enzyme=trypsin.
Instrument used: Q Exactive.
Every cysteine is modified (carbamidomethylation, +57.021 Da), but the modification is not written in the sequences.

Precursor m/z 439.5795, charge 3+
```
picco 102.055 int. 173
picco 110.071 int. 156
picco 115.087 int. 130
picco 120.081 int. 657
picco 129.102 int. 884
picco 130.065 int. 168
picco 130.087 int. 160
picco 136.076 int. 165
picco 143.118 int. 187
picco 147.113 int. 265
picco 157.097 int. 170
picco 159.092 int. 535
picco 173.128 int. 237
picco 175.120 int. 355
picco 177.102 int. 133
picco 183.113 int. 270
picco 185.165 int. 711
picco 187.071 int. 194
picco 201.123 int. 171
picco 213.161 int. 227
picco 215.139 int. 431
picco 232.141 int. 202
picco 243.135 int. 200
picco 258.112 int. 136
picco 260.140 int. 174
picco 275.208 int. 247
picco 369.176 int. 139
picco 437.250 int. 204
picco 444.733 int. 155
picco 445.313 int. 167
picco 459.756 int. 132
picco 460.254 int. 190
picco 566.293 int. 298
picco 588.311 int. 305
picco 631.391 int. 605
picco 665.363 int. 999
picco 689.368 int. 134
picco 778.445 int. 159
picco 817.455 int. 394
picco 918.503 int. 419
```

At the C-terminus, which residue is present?
Lysine [K].

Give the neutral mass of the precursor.
From (m/z − 1.00728) × 3 we get 1315.717 Da.

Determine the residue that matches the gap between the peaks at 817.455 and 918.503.
The observed gap, 101.048, agrees with the residue mass of threonine (T), 101.048.

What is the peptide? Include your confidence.
IEGVTWGEAVKK 0.99

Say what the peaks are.
mz,ion
147.113,y1
275.208,y2
445.313,y4
817.455,y7
918.503,y8
459.756,y8++
243.135,b2
129.102,y1-H2O
130.087,y1-NH3
215.139,a2
102.055,immonium E
159.092,immonium W

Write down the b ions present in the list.
b2.